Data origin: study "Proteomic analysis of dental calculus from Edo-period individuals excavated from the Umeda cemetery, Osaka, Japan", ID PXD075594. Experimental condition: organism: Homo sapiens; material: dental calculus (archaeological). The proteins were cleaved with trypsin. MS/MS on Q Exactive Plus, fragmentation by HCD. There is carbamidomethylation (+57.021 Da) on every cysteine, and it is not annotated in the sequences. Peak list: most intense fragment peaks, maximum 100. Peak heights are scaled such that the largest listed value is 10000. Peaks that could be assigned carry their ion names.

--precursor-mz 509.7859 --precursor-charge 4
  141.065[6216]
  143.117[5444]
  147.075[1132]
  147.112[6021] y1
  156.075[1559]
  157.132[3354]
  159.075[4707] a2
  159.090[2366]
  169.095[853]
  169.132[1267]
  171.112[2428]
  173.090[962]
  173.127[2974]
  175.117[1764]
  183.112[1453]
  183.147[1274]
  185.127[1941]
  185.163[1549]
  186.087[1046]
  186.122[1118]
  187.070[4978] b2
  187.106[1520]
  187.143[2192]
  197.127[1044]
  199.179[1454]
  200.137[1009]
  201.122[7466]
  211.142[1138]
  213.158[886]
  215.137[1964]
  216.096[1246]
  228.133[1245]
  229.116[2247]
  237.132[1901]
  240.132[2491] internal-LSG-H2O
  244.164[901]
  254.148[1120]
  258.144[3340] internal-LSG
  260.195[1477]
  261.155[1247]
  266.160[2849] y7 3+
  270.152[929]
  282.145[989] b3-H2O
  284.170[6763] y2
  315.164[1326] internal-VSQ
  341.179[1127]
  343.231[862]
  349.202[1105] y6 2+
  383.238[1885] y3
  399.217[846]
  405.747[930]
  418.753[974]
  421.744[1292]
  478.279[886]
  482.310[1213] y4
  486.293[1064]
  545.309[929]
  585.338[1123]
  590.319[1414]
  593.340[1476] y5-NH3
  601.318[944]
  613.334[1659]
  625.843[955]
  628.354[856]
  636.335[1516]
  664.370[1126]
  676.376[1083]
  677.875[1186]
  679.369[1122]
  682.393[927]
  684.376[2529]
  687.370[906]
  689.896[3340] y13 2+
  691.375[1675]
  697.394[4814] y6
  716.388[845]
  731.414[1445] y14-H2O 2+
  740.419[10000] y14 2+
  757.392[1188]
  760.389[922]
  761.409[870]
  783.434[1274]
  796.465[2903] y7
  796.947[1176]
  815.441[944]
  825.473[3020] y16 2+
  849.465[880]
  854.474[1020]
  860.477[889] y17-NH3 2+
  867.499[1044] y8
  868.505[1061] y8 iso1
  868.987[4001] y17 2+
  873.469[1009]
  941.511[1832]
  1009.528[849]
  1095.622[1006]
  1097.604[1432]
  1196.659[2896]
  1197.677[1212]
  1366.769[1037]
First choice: ADLSGITGARNLAVSQVVHK, confident
Formula: C87H150N28O28
Monoisotopic mass: 2035.1174 Da
Mass error: -1.4 ppm
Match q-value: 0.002
Precursor neutral mass: 2035.114 Da
Stretches of unproven order: A1-D2, G5-I6, G8-L12, S15-Q16